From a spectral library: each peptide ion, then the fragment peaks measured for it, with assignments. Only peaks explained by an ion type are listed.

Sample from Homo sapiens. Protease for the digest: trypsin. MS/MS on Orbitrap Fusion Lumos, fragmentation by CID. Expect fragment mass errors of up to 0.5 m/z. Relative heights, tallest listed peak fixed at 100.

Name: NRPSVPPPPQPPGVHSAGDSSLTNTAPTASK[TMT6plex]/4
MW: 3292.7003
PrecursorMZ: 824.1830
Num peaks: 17
366.90 27 y5^2
376.33 7 y1
463.36 14 y2
464.33 3 y2+i
534.38 8 y3
554.39 9 b5
555.39 3 b5+i
635.51 5 y4
714.53 10 y5-18
732.55 84 y5
733.50 39 y5+i
803.56 6 y6
849.40 100 y24^3 or b17-18^2
1070.64 7 b10
1071.65 6 b10+i
1273.72 5 y24^2
1282.09 46 b26^2
Estimated probability: 99%

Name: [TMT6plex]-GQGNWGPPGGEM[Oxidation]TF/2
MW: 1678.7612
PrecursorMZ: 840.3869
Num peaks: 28
396.21 4 y3-18
414.23 3 y3
415.33 3 b2
582.26 3 y5-18
586.37 19 b4
600.29 4 y5
754.40 14 y7 or b5-18
772.50 85 b5
811.40 3 b6-18
812.43 5 b6-17
829.54 100 b6
831.54 36 p-18^2
833.40 4 y8-18
851.46 84 y8
852.60 3 y8+i
890.42 6 y9-18
908.42 67 y9
926.54 11 b7
1063.53 3 b9-17
1076.53 3 y10-18
1080.63 12 b9
1094.53 17 y10
1095.48 2 y10+i
1137.61 7 b10
1208.57 2 y11
1265.59 5 y12
1266.67 22 b11
1413.76 6 b12
Estimated probability: 99%